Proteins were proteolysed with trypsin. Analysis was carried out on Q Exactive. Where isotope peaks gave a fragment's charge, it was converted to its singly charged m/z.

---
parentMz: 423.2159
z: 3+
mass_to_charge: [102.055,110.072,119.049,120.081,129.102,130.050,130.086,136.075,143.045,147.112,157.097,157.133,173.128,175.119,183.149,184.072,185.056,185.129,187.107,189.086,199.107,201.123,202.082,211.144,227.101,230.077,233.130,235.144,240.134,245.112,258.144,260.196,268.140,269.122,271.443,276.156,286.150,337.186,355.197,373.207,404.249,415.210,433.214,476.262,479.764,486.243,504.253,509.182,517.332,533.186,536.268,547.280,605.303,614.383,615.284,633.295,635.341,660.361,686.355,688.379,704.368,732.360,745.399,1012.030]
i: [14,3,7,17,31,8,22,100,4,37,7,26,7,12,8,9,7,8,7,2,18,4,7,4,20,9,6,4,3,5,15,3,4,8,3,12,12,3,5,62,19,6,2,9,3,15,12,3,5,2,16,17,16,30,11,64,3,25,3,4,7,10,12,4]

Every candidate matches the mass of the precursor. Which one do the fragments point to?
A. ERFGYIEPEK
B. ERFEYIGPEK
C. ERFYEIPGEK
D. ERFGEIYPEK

Answer: D
The number of matched b and y ions is 6 for A, 6 for B, 4 for C and 8 for D.

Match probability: 99%
Fragment matches: a1 (102.055) | imm F (120.081) | y1-H2O (129.102) | y1-NH3 (130.086) | imm Y (136.075) | y1 (147.112) | y3 2+ (187.107) | internal PE-CO (199.107) | internal PE (227.101) | y2-H2O (258.144) | b2-H2O (268.140) | b2-NH3 (269.122) | y2 (276.156) | b2 (286.150) | y3-H2O (355.197) | y3 (373.207) | b3-H2O (415.210) | b3 (433.214) | y4 (536.268) | a6 (704.368) | b6 (732.360)